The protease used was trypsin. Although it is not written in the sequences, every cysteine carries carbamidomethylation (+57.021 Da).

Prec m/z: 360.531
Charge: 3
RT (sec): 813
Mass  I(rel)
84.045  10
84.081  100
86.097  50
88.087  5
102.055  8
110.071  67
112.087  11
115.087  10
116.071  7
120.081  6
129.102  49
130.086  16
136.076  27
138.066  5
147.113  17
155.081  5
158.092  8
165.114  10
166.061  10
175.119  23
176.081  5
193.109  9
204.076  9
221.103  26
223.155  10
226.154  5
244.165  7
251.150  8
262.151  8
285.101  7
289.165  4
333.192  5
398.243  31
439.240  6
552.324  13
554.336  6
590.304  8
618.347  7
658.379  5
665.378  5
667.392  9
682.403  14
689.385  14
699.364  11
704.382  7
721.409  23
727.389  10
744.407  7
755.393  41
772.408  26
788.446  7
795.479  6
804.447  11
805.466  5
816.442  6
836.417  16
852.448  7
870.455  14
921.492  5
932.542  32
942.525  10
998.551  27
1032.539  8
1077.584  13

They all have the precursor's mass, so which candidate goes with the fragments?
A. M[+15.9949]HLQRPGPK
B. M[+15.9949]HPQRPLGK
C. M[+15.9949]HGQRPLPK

Candidate A.

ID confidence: 0.99
Assigned peaks: 84.045 (immonium Q-17) | 84.081 (immonium K-17) | 86.097 (immonium L/I) | 110.071 (immonium H) | 112.087 (immonium R-17) | 129.102 (y1-18) | 130.086 (y1-17) | 147.113 (y1) | 221.103 (b2-64) | 226.154 (y2-18) | 244.165 (y2) | 285.101 (b2) | 333.192 (y6-17^2+) | 398.243 (y4) | 439.240 (QRPG internal) | 554.336 (y5) | 618.347 (b5-64) | 665.378 (y6-17) | 682.403 (y6) | 795.479 (y7) | 836.417 (b7) | 932.542 (y8)